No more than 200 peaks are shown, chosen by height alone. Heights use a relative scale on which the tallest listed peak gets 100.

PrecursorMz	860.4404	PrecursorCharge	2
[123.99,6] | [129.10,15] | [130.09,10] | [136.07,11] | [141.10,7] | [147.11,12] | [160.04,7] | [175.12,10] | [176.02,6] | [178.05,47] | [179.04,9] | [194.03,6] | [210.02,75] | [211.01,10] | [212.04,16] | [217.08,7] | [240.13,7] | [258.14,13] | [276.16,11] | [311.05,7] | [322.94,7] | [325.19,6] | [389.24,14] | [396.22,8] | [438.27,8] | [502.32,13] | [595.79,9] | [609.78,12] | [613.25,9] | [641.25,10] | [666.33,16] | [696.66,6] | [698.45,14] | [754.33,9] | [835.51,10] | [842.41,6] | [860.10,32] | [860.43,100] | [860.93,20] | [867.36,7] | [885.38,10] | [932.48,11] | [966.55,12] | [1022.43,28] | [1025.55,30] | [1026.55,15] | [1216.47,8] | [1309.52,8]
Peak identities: y1 +K 147.11 | y2 +E 276.16 | y3 +I 389.24 | y4 +L 502.32 | y6 +PV 698.45 | y7 +H 835.51 | y8 +M 966.55 | b6 641.25 | b7 +L 754.33 | b8 +M 885.38 | b9 +H 1022.43 | b11(2+) +PV 609.78 | b12(2+) +L 666.33 | y1-H2O 129.10 | y1-NH3 130.09 | y2-H2O 258.14 | b8-H2O 867.36
Assignment: ASSEEHLMHPVLIEK
Assignment confidence: almost certain
Formula: C75H122N20O24S
Precursor mass error: +0.1 ppm
Cleavages seen: 8 of 14

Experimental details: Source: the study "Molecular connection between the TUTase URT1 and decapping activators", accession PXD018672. Sample from Arabidopsis thaliana. Anti-myc or anti-GFP magnetic bead IP from flower extracts, formaldehyde crosslinking in some; trypsin digestion; nanoLC-MS/MS on Q Exactive+ or TripleTOF 5600; spectral count quantification. The proteins underwent trypsin digestion.